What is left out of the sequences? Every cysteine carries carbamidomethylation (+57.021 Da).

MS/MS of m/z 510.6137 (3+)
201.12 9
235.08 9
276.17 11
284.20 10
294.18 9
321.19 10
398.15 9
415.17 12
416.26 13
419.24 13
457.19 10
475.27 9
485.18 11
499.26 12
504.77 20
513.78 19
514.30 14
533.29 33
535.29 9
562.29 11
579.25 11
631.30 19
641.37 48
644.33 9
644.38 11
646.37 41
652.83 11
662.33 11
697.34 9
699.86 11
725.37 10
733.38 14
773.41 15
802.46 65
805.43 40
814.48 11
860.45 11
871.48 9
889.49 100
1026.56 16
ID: IIYNHSGVLNLMR
Match probability: 99%
Modifications: none
Molecular formula: C68H112N20O18S
Mass error: +0.6 ppm
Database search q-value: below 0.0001
Observed mass: 1528.819 Da
Order taken from the database: I1-N4, G7-V8, L11-R13
Fragment assignments: y8 = 889.49, y7 = 802.46, y5 = 646.37, y4 = 533.29, y9-H2O 2+ = 504.77, y9 2+ = 513.78, y9 = 1026.56, y3 = 419.24, int YNH = 415.17, y12-H2O 2+ = 699.86, y8-H2O = 871.48

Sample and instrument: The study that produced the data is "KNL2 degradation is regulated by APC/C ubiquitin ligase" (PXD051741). Derived from Arabidopsis thaliana. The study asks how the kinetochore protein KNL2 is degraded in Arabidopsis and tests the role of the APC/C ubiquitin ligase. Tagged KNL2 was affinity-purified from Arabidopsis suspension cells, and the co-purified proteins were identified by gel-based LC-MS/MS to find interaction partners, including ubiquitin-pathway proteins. Conditions of this sample: extract: IgG bead affinity purification, in-gel tryptic digest. The peptides come from proteins digested with trypsin. MS instrument: maXis.